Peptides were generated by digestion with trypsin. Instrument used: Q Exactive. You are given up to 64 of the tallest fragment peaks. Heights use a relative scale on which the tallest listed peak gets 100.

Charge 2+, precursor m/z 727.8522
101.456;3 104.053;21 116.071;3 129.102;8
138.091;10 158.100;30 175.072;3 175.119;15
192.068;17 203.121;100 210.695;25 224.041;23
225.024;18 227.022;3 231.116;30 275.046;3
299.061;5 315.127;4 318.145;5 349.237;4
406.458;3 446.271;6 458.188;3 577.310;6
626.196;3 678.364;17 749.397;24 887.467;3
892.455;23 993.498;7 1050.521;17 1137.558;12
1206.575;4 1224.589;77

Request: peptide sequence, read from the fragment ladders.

From precursor m/z 727.8522 and charge 2+, the neutral mass comes to 1453.690 Da.

y series read C-terminus first; origin at water plus a proton (19.018):
y1 175.119: +156.101 = R
y 446.271: +271.152 = an unread stretch
y 577.310: +131.039 = M
y 678.364: +101.054 = T
y 749.397: +71.033 = A
y 892.455: +143.058 = E(+14.02)
y 993.498: +101.043 = T
y 1050.521: +57.023 = G
y 1137.558: +87.037 = S
y 1224.589: +87.031 = S
MH+ minus the last y ion: 230.11 = tentatively E + T, or M + V, order unknown

From a start of one proton (1.007), the b ions read from the N-terminal end:
b2 231.116: +230.109 = tentatively E + T, or M + V, order unknown
b3 318.145: +87.029 = S

Sequence with mass gaps: {230.109}SSGTE(me)ATM{271.152}R.

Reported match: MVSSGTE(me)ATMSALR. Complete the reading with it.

230.109 Da is MV, whose residues add up to 230.109.
271.152 Da is SAL, whose residues add up to 271.153.
The whole peptide comes to 1453.690 Da, against 1453.690 measured.

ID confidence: 90%
What each peak is:
  175.119 y1
  446.271 y4
  577.310 y5
  678.364 y6
  749.397 y7
  892.455 y8
  993.498 y9
  1050.521 y10
  1137.558 y11
  1224.589 y12
  231.116 b2
  318.145 b3
  1206.575 y12-H2O
  203.121 a2
  175.072 int SS
  104.053 immonium M